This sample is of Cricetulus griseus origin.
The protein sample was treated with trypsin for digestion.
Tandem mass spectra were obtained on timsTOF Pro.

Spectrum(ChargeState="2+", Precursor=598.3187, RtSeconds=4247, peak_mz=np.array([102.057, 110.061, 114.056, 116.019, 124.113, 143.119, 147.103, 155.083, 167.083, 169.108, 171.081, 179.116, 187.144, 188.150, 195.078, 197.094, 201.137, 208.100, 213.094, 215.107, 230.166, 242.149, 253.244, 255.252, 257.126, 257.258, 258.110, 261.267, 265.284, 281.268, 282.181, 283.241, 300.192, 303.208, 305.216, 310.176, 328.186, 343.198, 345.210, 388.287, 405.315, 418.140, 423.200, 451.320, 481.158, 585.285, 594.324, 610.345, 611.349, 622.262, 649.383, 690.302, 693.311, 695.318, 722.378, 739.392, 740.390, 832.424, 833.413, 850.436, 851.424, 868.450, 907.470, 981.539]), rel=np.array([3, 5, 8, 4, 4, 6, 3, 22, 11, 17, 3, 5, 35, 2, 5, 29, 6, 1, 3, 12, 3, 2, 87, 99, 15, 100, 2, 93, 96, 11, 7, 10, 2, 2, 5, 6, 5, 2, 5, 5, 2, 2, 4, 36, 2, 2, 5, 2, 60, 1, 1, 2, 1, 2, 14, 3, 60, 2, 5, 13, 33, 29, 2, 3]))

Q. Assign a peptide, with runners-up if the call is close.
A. [Acetyl]-ATLQEC[Carbamidomethyl]K[TMTpro]
ID confidence: 0.99

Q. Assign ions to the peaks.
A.
114.06  b1
197.09  b2-H2O
300.19  a3
305.22  tag ion
310.18  b3-H2O
328.19  b3
343.20  internal TLQ
418.14  internal QEC[Carbamidomethyl]
451.32  y1
585.29  b5
594.32  y2-NH3
611.35  y2
722.38  y3-H2O
740.39  y3
850.44  y4-H2O
851.42  y4-NH3
868.45  y4
981.54  y5

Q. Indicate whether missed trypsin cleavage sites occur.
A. No site was missed.

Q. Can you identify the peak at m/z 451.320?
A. m/z 451.320 represents y1, namely the last residue (K), charge 1+.

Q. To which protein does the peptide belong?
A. Lysine--tRNA ligase (KARS1, P37879), residues 2 to 8.

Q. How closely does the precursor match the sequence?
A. Calculated m/z 598.3192 implies an error of -0.9 ppm.